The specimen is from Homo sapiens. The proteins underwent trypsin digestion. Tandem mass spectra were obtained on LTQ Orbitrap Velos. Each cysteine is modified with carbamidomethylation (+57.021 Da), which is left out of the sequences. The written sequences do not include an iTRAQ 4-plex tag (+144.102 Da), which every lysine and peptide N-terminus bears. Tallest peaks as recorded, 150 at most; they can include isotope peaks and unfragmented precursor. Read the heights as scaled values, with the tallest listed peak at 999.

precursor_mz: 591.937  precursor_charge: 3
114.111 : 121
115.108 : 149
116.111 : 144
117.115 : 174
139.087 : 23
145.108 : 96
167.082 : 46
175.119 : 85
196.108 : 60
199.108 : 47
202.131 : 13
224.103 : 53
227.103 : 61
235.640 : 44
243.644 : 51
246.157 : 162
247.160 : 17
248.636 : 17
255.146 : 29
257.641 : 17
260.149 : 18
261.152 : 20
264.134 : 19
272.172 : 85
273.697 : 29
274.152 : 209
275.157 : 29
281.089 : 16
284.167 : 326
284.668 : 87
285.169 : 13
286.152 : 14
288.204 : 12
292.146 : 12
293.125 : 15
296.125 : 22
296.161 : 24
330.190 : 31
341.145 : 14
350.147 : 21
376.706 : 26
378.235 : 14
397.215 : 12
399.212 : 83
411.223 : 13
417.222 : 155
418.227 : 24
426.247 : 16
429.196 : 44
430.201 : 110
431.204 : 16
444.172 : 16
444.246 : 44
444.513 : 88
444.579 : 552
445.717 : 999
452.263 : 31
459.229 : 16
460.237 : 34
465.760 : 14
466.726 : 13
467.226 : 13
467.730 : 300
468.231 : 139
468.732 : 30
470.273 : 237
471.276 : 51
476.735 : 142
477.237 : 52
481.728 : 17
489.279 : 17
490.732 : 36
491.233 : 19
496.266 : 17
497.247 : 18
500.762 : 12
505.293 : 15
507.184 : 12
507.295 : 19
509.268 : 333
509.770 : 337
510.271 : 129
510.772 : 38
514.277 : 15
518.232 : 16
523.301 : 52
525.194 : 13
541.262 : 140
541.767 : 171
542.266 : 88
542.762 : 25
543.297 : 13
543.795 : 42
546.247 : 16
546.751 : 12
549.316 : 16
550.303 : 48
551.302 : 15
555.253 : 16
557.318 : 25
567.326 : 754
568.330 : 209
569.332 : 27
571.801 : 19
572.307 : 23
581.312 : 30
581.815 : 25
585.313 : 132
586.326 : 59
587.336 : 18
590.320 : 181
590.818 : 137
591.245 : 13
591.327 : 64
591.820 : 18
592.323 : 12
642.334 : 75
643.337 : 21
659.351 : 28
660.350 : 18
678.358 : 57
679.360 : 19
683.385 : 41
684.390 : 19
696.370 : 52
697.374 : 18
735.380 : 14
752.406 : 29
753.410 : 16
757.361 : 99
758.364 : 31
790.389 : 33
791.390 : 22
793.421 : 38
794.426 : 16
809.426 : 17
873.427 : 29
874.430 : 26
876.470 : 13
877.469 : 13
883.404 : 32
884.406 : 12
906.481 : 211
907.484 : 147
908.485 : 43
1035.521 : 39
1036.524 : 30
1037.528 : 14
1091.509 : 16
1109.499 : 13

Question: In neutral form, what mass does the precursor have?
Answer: In daltons, 1772.789, from (m/z − 1.00728) × 3.

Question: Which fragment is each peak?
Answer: y1 +R 175.12 | y2 +P 272.17 | y4 +PT 470.27 | y4^2 235.64 | y5 +P 567.33 | y5^2 284.17 | y6 +E 696.37 | y7 +P 793.42 | y7^2 397.22 | b1 +G 202.13 | b2 +Q 330.19 | b3 +S 417.22 | b4 +P 514.28 | b5 +A 585.31 | b6 +G 642.33 | b7 +D 757.36 | y2-NH3 255.15 | y4-H2O 452.26 | y5-H2O 549.32 | y5-NH3 550.30 | y6-H2O 678.36 | y9-H3PO4^2 460.24 | y11-H3PO4 1091.51 | b3-H2O 399.21 | b4-H2O 496.27 | b4-NH3 497.25 | b9-H3PO4 883.40 | b11-H3PO4 1109.50 | a5 557.32 | int. PPT 296.16 | int. PAGD 341.15 | tag ion 145.11 | reporter ion 114.11 | reporter ion 115.11 | reporter ion 116.11 | reporter ion 117.12 | y5^2 isotope 284.67 | y5^2 2nd isotope 285.17 | b3 isotope 418.23 | y4 isotope 471.28 | y5-NH3 isotope 551.30 | y5 isotope 568.33 | y5 2nd isotope 569.33 | b5 isotope 586.33 | b5 2nd isotope 587.34 | b6 isotope 643.34 | y6-H2O isotope 679.36 | y6 isotope 697.37 | b7 isotope 758.36 | y7 isotope 794.43 | b9-H3PO4 isotope 884.41

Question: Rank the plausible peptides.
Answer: {"GQSPAGDGS(ph)PEPPTPR": 0.99}

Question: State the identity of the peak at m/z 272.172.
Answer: That peak, m/z 272.172, is y2: the last 2 residues (PR), charge 1+.